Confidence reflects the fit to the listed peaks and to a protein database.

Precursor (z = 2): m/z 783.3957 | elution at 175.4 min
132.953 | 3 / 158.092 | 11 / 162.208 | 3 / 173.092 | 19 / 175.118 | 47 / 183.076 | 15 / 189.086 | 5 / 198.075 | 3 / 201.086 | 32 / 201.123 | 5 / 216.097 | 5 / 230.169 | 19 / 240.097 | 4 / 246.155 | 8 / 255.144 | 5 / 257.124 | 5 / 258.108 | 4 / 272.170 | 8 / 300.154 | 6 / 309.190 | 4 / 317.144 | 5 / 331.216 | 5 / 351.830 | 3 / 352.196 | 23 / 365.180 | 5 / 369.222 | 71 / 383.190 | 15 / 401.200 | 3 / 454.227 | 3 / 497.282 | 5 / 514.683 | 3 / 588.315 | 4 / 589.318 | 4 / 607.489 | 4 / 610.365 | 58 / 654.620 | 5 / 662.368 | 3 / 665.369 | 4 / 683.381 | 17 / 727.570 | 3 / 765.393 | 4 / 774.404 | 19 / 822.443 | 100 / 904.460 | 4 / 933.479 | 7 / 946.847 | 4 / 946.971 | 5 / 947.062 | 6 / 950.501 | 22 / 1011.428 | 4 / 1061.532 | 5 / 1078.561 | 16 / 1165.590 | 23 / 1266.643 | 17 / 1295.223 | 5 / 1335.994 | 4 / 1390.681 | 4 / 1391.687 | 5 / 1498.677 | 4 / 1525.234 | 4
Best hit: EAVTSQQPDLQPPR
Confidence: probable
Theoretical neutral mass: 1564.7845 Da
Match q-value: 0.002
Protein's organism: Chlamydomonas reinhardtii
Fragment assignments: 175.118 = y(1) | 272.170 = y(2) | 369.222 = y(3) | 497.282 = y(4) | 610.365 = y(5) | 822.443 = y(7) | 950.501 = y(8) | 1078.561 = y(9) | 1165.590 = y(10) | 1266.643 = y(11) | 201.086 = b(2) | 300.154 = b(3) | 401.200 = b(4) | 1391.687 = b(13) | 158.092 = y(1)-NH3 | 255.144 = y(2)-NH3 | 352.196 = y(3)-NH3 | 933.479 = y(8)-NH3 | 1061.532 = y(9)-NH3 | 183.076 = b(2)-H2O | 383.190 = b(4)-H2O | 173.092 = a(2) | 189.086 = internal TS | 201.123 = internal VT | 216.097 = internal SQ | 257.124 = internal QQ | 317.144 = internal TSQ | 454.227 = internal QPDL

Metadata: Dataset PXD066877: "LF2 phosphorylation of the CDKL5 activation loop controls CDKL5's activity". Sample origin: Chlamydomonas reinhardtii. Conditions of this sample: method: TMT 6-plex, Q Exactive Plus. Proteins were subjected to digestion with trypsin. Fragmentation | HCD.